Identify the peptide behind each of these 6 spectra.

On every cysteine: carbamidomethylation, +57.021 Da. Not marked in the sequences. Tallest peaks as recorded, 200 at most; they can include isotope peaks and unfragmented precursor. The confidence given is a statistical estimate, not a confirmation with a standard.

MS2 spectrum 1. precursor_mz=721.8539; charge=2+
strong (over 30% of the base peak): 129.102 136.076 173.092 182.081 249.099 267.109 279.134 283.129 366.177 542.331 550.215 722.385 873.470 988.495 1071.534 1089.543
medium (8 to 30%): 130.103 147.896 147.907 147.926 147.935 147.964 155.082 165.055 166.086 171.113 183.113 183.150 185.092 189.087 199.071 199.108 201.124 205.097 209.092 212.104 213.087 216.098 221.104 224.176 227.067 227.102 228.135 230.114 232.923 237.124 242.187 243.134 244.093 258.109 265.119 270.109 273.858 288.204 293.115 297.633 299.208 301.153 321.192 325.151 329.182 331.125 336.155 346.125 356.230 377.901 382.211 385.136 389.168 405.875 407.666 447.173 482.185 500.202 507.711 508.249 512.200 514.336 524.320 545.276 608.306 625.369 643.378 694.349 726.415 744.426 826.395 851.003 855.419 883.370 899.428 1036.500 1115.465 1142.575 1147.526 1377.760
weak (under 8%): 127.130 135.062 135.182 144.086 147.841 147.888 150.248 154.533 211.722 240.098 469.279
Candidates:
#1 KLNSVTTEDTATY (99%)
Monoisotopic mass: 1441.6937 Da; Share of listed intensity explained: 37%; Order taken from the database: K1-L2, S4-V5
Peaks accounted for: {"283.129": "y2", "182.081": "y1", "988.495": "b9", "1071.534": "b10-H2O", "542.331": "b5", "136.076": "Imm-Y", "1089.543": "b10", "873.470": "b8", "265.119": "y2-H2O", "643.378": "b6", "726.415": "b7-H2O", "744.426": "b7", "625.369": "b6-H2O", "524.320": "b5-H2O", "447.173": "TTED internal", "545.276": "b10++", "514.336": "a5", "346.125": "TED internal", "336.155": "y3-H2O", "1142.575": "b11-H2O", "301.153": "NSV internal", "356.230": "b3", "883.370": "y8-H2O", "389.168": "DTAT internal", "242.187": "b2", "224.176": "b2-H2O"}

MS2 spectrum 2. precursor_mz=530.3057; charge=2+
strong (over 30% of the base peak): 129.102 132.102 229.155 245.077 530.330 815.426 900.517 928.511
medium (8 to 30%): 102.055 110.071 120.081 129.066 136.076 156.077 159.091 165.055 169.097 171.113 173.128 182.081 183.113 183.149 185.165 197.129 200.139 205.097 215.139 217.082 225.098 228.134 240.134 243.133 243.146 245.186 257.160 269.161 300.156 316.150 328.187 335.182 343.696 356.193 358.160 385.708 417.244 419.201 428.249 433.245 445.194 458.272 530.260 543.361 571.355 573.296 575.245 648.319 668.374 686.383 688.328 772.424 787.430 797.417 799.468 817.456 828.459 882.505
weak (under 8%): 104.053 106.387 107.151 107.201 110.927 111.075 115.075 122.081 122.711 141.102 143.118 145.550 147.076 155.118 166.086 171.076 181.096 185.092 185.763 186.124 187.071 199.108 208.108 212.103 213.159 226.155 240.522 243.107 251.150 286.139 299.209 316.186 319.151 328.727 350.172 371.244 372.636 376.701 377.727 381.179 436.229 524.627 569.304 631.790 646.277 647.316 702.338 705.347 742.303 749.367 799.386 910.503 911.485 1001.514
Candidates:
#1 KNKSIDELL (99%)
Monoisotopic mass: 1058.5972 Da; Share of listed intensity explained: 31%; Protein: Splicing factor Cactin (cacn-1, G5EG14); Order taken from the database: K1-N2
Peaks accounted for: {"815.426": "b7", "900.517": "a8", "132.102": "y1", "928.511": "b8", "686.383": "b6", "797.417": "b7-H2O", "245.186": "y2", "445.194": "SIDE internal", "787.430": "a7", "243.146": "b2", "571.355": "b5", "102.055": "Imm-E", "543.361": "a5", "458.272": "b4", "316.150": "SID internal", "668.374": "b6-H2O", "335.182": "b6-NH3++", "343.696": "b6++", "358.160": "IDE internal", "371.244": "b3", "911.485": "b8-NH3", "910.503": "b8-H2O"}

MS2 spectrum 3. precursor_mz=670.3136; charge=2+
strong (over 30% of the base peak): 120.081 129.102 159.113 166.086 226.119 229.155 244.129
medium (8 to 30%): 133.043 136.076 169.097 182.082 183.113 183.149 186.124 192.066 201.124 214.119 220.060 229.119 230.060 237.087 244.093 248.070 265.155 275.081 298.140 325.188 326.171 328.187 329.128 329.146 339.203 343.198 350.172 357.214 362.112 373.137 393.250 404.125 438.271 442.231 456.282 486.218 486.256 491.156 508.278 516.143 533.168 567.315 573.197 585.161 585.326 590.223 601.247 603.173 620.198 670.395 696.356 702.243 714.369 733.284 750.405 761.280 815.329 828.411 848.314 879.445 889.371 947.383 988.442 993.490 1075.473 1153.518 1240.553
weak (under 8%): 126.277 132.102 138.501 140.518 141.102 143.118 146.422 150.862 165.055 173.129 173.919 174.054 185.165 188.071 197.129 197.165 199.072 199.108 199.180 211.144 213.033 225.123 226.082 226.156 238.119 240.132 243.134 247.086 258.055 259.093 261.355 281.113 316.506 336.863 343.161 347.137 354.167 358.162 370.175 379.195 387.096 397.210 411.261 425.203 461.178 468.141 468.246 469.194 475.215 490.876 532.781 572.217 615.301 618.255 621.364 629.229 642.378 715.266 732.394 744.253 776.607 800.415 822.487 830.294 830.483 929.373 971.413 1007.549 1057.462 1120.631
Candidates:
#1 VSCNEELDKVF (99%)
Monoisotopic mass: 1338.6126 Da; Share of listed intensity explained: 33%; Protein: Fatty Acid CoA Synthetase family (acs-11, Q20264); Order taken from the database: none
Peaks accounted for: {"166.086": "y1", "159.113": "a2", "120.081": "Imm-F", "1075.473": "b9", "329.128": "b3-H2O", "133.043": "Imm-C(cam)", "343.198": "DKV internal", "373.137": "NEE internal", "993.490": "y8", "947.383": "b8", "1240.553": "y10", "533.168": "CNEE internal", "393.250": "y3", "508.278": "y4", "491.156": "SCNE internal", "357.214": "LDK internal", "265.155": "y2", "456.282": "LDKV internal", "404.125": "CNE internal", "879.445": "y7", "750.405": "y6", "362.112": "SCN internal", "702.243": "b6-NH3", "815.329": "b7-NH3", "573.197": "b5-NH3", "590.223": "b5", "1153.518": "y9", "169.097": "b2-H2O", "486.218": "NEEL internal", "486.256": "ELDK internal", "621.364": "y5", "358.162": "ELD internal", "1057.462": "b9-H2O", "732.394": "y6-H2O", "347.137": "b3", "929.373": "b8-H2O", "461.178": "b4", "572.217": "b5-H2O"}

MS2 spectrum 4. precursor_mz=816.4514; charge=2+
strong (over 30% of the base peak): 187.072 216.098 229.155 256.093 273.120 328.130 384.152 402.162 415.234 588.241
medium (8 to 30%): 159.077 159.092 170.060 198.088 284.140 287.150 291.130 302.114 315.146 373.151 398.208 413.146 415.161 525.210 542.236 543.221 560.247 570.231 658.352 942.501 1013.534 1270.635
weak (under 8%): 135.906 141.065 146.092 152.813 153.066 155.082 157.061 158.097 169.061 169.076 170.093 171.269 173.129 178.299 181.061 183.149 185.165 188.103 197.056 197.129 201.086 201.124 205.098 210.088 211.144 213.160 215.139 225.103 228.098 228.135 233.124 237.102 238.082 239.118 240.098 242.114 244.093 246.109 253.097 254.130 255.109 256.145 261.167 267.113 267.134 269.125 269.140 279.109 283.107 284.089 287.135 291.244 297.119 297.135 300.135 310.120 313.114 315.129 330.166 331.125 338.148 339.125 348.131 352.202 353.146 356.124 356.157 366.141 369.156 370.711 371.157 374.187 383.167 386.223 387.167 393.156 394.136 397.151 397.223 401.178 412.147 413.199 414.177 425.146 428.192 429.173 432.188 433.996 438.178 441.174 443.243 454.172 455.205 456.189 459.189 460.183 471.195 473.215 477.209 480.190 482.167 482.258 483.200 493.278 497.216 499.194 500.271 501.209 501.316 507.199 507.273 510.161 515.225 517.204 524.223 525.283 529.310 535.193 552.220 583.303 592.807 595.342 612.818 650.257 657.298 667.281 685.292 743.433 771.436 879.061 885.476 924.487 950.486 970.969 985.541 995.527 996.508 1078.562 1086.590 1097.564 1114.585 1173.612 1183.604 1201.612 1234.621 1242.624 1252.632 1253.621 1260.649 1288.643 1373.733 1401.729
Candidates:
#1 RVSSVELNGATSSIVL (85%)
#2 something else (15%)
Monoisotopic mass: 1630.8890 Da; Share of listed intensity explained: 8%; Protein: Peptidase_M16 domain-containing protein (ucr-2.1, G5EDD1); Order taken from the database: R1-V5, V15-L16
Peaks accounted for: {"942.501": "b9", "1270.635": "b13-H2O", "658.352": "b6", "1013.534": "b10", "885.476": "b8", "771.436": "b7", "1373.733": "a14", "1114.585": "b11", "529.310": "b5", "1288.643": "b13", "985.541": "a10", "1097.564": "b11-NH3", "1260.649": "a13", "443.243": "b8++", "507.273": "b10++", "1183.604": "b12-H2O", "1401.729": "b14", "213.160": "y2-H2O", "924.487": "b9-H2O", "996.508": "b10-NH3", "1201.612": "b12", "995.527": "b10-H2O", "501.316": "a5", "1086.590": "a11"}

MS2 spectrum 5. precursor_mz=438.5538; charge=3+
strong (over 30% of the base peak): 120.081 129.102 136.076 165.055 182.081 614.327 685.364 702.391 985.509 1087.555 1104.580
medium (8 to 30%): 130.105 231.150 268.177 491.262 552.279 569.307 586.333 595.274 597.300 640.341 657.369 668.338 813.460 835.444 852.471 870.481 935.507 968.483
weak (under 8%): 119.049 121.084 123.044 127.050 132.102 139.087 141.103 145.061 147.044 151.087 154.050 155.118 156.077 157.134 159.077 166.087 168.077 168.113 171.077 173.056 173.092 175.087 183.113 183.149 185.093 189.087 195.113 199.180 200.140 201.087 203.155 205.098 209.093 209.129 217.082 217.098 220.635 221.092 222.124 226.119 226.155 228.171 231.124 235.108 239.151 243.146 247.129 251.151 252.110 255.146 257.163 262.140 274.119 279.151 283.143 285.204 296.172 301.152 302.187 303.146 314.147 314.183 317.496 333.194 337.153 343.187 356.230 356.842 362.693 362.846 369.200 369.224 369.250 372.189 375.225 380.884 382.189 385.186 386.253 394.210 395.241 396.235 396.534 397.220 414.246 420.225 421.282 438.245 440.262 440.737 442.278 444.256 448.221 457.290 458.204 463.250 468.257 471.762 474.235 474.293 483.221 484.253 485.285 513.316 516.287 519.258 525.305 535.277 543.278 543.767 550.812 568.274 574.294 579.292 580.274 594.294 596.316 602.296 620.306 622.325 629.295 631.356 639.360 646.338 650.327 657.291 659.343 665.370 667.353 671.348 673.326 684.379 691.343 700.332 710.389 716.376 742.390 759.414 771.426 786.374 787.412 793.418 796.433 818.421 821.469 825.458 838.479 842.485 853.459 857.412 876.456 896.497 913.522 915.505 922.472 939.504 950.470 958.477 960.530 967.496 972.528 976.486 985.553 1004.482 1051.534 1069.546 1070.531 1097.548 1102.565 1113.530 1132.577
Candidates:
#1 KREAEAKGDFY (99%)
Monoisotopic mass: 1312.6412 Da; Share of listed intensity explained: 47%; Protein: Large ribosomal subunit protein uL30 (rpl-7, O01802); Order taken from the database: K1-R2
Peaks accounted for: {"136.076": "Imm-Y", "182.081": "y1", "120.081": "Imm-F", "685.364": "b6", "985.509": "b9", "614.327": "b5", "1104.580": "a10", "968.483": "b9-NH3", "668.338": "b6-NH3", "813.460": "b7", "657.369": "a6", "597.300": "b5-NH3", "870.481": "b8", "852.471": "b8-H2O", "586.333": "a5", "268.177": "b2-NH3", "1132.577": "b10", "372.189": "AKGD internal", "301.152": "KGD internal", "485.285": "b4", "200.140": "AK internal", "448.221": "KGDF internal", "397.220": "b3-NH3", "457.290": "a4", "468.257": "b4-NH3", "484.253": "b9-H2O++", "285.204": "b2", "796.433": "b7-NH3", "121.084": "Imm-F iso1", "414.246": "b3", "667.353": "b6-H2O", "201.087": "EA internal", "173.056": "GD internal", "629.295": "y5", "700.332": "y6", "596.316": "b5-H2O", "257.163": "AKG internal", "343.187": "b6++", "967.496": "b9-H2O", "853.459": "b8-NH3", "243.146": "b4++", "396.235": "b3-H2O", "842.485": "a8", "173.092": "EA-CO internal", "386.253": "a3", "145.061": "GD-CO internal"}

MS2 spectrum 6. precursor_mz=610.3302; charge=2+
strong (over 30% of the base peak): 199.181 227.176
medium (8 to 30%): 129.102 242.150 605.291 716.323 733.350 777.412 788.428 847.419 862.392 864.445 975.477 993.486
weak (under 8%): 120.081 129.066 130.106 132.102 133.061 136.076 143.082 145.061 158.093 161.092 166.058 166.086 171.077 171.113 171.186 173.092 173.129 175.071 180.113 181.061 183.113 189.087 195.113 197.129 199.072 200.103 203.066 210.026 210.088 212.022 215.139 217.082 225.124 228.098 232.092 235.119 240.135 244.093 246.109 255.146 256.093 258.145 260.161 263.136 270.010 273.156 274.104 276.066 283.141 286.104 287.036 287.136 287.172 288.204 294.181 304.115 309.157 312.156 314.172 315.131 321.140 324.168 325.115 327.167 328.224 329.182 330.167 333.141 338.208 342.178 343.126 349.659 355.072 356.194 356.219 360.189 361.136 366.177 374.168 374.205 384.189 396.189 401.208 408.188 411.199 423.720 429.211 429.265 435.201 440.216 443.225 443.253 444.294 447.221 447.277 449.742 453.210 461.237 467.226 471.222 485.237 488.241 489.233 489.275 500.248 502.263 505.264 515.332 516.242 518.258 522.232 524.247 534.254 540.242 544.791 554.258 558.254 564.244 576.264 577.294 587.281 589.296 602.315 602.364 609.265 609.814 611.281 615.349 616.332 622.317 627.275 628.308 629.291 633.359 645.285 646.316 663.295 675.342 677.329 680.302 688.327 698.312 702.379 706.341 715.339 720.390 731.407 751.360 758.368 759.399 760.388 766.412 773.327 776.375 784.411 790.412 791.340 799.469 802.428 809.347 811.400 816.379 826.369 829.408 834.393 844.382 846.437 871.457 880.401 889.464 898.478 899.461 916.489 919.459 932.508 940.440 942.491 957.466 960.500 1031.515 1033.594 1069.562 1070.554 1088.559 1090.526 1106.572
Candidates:
#1 LLESGSKSSAQL (99%)
Monoisotopic mass: 1218.6456 Da; Share of listed intensity explained: 50%; Protein: Pre-rRNA-processing protein pro-1 (pro-1, Q22006); Order taken from the database: none
Peaks accounted for: {"199.181": "a2", "227.176": "b2", "864.445": "y9", "993.486": "y10", "242.150": "y2-H2O", "975.477": "y10-H2O", "777.412": "y8", "847.419": "y9-NH3", "132.102": "y1", "633.359": "y6", "356.219": "b3", "1106.572": "y11", "360.189": "SGSK internal", "189.087": "ES-CO internal", "260.161": "y2", "720.390": "y7", "960.500": "b10", "199.072": "ES-H2O internal", "374.168": "SSAQ internal", "942.491": "b10-H2O", "361.136": "ESGS internal", "200.103": "AQ internal", "374.205": "KSSA internal", "846.437": "y9-H2O", "273.156": "GSK internal", "616.332": "y6-NH3", "760.388": "y8-NH3", "312.156": "LES-H2O internal", "217.082": "ES internal", "330.167": "LES internal", "255.146": "GSK-H2O internal", "228.098": "SSA-H2O internal", "889.464": "b9", "802.428": "b8", "256.093": "ESG-H2O internal", "871.457": "b9-H2O", "488.241": "y5-NH3", "505.264": "y5", "314.172": "y3-NH3", "1088.559": "b11", "338.208": "b3-H2O", "274.104": "ESG internal", "932.508": "a10", "443.253": "b4", "702.379": "y7-H2O", "175.071": "SS internal", "328.224": "a3", "287.136": "SAQ internal", "423.720": "y9-H2O++", "145.061": "SG internal", "246.109": "SSA internal", "759.399": "y8-H2O", "232.092": "SGS internal", "615.349": "y6-H2O", "401.208": "y4-NH3"}

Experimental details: Sample source (organism): Caenorhabditis elegans. The protease here was chymotrypsin.